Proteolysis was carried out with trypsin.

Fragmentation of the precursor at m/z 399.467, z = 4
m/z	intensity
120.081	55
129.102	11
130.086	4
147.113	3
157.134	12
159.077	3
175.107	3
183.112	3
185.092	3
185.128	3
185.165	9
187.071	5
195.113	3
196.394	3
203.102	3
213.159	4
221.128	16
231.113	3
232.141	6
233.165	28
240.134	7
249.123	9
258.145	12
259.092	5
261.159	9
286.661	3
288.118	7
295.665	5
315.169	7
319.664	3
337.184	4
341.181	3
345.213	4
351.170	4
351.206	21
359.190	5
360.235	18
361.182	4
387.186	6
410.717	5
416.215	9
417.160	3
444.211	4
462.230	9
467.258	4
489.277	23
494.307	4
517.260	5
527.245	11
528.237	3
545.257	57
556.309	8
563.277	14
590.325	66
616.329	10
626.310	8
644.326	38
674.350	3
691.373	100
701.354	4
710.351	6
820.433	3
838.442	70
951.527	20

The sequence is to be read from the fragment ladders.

The precursor appears at m/z 399.467 with charge 4+; its neutral mass is 1593.839 Da.

y ions in order from the C-terminus, measured from water plus a proton (19.018):
y1 147.113: +128.095 = K
y3 360.235: +213.122 = a gap, perhaps G + R, or N + V
y4 489.277: +129.042 = E
y5 590.325: +101.048 = T
y6 691.373: +101.048 = T
y7 838.442: +147.069 = F
y8 951.527: +113.085 = L/I
Remainder from the last y ion to MH+: 643.32 = a stretch of undetermined residues

The b series goes from the N-terminus, and its starting value is a proton (1.007):
b2 258.145: +257.138 = a gap, perhaps E + K, or R + T
b3 359.190: +101.045 = T
b4 416.215: +57.025 = G
b5 545.257: +129.042 = E
b6 644.326: +99.069 = V

The steps fix <257.138>TGEVLFTTE<213.122>K, where a mass stands for residues that they leave open. Read L as L or I.

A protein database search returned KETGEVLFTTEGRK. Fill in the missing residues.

KE accounts for the 257.138 gap (calc. 257.138).
GR accounts for the 213.122 gap (calc. 213.123).
Its calculated mass is 1593.836 Da, and the precursor gives 1593.839.

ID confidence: 99%
Labelled peaks: 691.37 -> y6 | 838.44 -> y7 | 590.33 -> y5 | 545.26 -> b5 | 120.08 -> F immonium | 644.33 -> b6 | 233.17 -> int. LF-28 | 489.28 -> y4 | 951.53 -> y8 | 360.24 -> y3 | 221.13 -> int. FT-28 | 258.15 -> b2 | 129.10 -> y1-18 | 527.25 -> b5-18 | 616.33 -> a6 | 185.17 -> int. VL-28 | 261.16 -> int. LF | 416.22 -> b4 | 249.12 -> int. FT | 626.31 -> b6-18 | 288.12 -> int. ETG | 240.13 -> b2-18 | 387.19 -> int. TGEV | 359.19 -> b3 | 295.67 -> y5^2 | 187.07 -> int. GE | 410.72 -> y7-18^2 | 517.26 -> a5 | 130.09 -> y1-17 | 467.26 -> y8-18^2 | 213.16 -> int. VL | 337.18 -> y6-18^2 | 185.09 -> int. TT-18 | 417.16 -> int. ETGE | 159.08 -> int. TG | 147.11 -> y1 | 674.35 -> y6-17 | 231.11 -> int. FT-18 | 341.18 -> b3-18 | 203.10 -> int. TT | 286.66 -> y5-18^2 | 820.43 -> y7-18 | 175.11 -> int. TT-28